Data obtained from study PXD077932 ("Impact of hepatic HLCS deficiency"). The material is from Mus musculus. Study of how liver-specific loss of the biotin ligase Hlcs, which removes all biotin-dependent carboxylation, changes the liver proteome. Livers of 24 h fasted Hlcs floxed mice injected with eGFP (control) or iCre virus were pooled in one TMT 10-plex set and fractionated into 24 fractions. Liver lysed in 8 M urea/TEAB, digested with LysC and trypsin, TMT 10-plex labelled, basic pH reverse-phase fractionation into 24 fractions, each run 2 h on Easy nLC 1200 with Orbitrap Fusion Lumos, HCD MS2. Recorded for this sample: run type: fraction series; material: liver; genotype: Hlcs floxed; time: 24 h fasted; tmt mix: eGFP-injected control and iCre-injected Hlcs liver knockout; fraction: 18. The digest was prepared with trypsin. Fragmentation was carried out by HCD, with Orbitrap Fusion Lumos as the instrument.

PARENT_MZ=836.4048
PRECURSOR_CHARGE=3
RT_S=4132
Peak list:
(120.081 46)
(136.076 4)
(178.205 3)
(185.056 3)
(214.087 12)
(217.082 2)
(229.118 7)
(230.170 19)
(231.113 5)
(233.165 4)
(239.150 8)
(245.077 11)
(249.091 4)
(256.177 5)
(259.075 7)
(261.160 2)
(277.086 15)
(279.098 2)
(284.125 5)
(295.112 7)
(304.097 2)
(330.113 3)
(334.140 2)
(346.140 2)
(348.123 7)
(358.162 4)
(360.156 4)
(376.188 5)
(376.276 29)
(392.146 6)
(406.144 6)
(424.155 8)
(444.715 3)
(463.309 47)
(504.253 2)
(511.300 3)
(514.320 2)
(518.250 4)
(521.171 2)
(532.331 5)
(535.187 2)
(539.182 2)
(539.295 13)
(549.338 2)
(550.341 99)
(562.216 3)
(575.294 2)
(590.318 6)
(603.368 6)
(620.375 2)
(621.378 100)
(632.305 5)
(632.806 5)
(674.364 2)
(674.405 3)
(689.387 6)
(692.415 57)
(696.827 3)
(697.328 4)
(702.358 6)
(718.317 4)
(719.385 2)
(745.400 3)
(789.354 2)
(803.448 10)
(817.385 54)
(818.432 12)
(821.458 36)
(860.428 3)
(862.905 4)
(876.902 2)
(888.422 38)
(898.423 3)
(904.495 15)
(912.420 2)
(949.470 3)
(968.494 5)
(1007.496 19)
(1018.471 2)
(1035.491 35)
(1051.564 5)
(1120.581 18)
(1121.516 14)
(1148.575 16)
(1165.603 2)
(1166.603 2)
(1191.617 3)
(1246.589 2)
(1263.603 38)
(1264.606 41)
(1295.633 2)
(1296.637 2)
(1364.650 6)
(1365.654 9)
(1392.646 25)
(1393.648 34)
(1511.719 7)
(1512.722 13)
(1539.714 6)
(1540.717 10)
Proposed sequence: VRGPEYDAFLDEFM[Oxidation]EAASSK[TMT6plex] (confidence 0.99)
Modifications: oxidation on M14 and a TMT 6/10/11-plex tag on K20 | Error: +1.5 ppm | Cleavages seen: 16 of 19 | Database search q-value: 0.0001 | Source protein: NADP-dependent malic enzyme (Me1, P06801) | Taxon: Mus musculus | Neutral mass: 2506.193 Da | Order not fixed by the main ion series: V1-R2, G3-E5
Peak identities:
y(4): 621.378
y(3): 550.341
y(5): 692.415
b(7): 817.385
y(2): 463.309
b(2)-NH3^2: 120.081
b(11) 13C: 1264.606
b(8): 888.422
b(11): 1263.603
y(6): 821.458
b(9): 1035.491
b(12) 13C: 1393.648
y(1): 376.276
b(12): 1392.646
a(9): 1007.496
intact tag: 230.170
a(10): 1120.581
b(10): 1148.575
y(7)-CH4SO: 904.495
internal-M[Oxidation]E: 277.086
a(13) 13C: 1512.722
b(5): 539.295
internal-DE: 245.077
b(13) 13C: 1540.717
y(6)-H2O: 803.448
a(12) 13C: 1365.654
internal-EFM[Oxidation]: 424.155
b(2)-NH3: 239.150
a(13): 1511.719
internal-M[Oxidation]EA: 348.123
internal-LD: 229.118
internal-FM[Oxidation]: 295.112
internal-M[Oxidation]E-H2O: 259.075
a(12): 1364.650
y(4)-H2O: 603.368
b(13): 1539.714
b(6): 702.358
internal-EFM[Oxidation]-H2O: 406.144
internal-DEF: 392.146
internal-FLD: 376.188
y(8)-CH4SO: 1051.564
b(11)^2 13C: 632.806
y(7): 968.494
b(2): 256.177
internal-GPE: 284.125
y(3)-H2O: 532.331
b(11)^2: 632.305
internal-FL-CO: 233.165
b(9)^2: 518.250
internal-LDE: 358.162
Imm-Y: 136.076
b(12)^2 13C: 697.328
internal-M[Oxidation]E-CO: 249.091
b(8)^2: 444.715
a(8): 860.428
internal-M[Oxidation]EA-H2O: 330.113
y(5)-H2O: 674.405
a(5): 511.300
b(12)^2: 696.827
b(9)-NH3: 1018.471
internal-DE-CO: 217.082
a(6): 674.364
y(10)-CH4SO 13C: 1296.637
internal-FL: 261.160
internal-DEFM[Oxidation]: 539.182
y(10)-CH4SO: 1295.633
internal-YD: 279.098
internal-DAF: 334.140